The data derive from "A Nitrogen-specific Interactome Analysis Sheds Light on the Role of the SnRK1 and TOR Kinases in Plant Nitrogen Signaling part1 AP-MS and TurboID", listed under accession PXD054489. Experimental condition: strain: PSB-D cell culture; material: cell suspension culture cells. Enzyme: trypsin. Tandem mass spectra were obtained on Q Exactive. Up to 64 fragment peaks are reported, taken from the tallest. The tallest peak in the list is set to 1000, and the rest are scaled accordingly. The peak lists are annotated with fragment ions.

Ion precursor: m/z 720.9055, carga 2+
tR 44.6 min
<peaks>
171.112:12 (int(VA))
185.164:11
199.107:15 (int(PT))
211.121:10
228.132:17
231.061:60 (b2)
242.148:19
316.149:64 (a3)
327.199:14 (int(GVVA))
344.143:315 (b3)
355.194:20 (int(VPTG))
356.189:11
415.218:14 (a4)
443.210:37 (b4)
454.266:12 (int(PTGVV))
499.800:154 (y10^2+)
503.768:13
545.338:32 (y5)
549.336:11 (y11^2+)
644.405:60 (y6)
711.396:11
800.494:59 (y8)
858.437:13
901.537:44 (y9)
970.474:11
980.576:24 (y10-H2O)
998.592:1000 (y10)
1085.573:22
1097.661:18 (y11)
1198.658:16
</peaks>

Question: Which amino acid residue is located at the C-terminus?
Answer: It is arginine (R).

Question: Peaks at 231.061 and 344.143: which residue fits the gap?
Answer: Peak-to-peak difference 113.082; matches leucine or isoleucine (L/I), residue mass 113.084.

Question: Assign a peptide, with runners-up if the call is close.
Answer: DDLVPTGVVAVISR (99%)

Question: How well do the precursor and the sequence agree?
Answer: The theoretical m/z is 720.9065, which gives an error of -1.4 ppm.